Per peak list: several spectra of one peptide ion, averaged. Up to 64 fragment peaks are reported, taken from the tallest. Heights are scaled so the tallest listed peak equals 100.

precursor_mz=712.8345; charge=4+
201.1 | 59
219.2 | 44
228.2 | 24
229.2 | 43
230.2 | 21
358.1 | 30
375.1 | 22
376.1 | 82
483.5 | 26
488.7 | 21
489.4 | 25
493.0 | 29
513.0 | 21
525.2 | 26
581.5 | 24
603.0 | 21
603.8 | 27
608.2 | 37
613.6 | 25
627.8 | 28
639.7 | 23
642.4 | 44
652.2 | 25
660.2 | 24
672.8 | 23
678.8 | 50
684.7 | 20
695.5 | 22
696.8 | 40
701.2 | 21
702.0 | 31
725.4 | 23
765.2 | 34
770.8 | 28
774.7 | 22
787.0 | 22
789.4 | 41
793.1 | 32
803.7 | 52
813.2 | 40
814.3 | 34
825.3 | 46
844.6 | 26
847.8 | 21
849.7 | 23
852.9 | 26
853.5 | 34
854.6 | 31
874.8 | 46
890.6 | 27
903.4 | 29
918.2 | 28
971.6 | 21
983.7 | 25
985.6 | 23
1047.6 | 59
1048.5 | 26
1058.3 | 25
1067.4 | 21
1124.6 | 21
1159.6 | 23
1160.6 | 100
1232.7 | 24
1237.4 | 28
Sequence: VEM(ox)VQIVRPEDSM(ox)AALEEM(ox)TGHAEK
P(correct): 99%
Alternatives: none found
Chemical formula: C117H194N32O44S3
Monoisotopic mass: 2847.3089 Da
Explained intensity: 34%
Bonds covered: 12 of 24
Protein: Serine--tRNA ligase (serS, P0A8L1)
Location: 290-314
Organism: Escherichia coli
Order not fixed by the main ion series: V1-E2, V4-I6, P9-D11, T20-K25
Assignments: a2 (201.1) | b2 (229.2) | b3 (376.1) | y14+++ (513.0) | y6 (642.4) | y12++ (652.2) | y18+++ (678.8) | y13++ (725.4) | y7 (789.4) | y22+++ (825.3) | b8 (971.6) | y9 (1047.6) | y9 isotope (1048.5) | y19++ (1067.4) | y10 (1160.6) | y22++ (1237.4)

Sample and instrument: The sample derives from Escherichia coli. Peptides were fragmented with HCD. The fragment scans are low resolution (about ±0.5 m/z).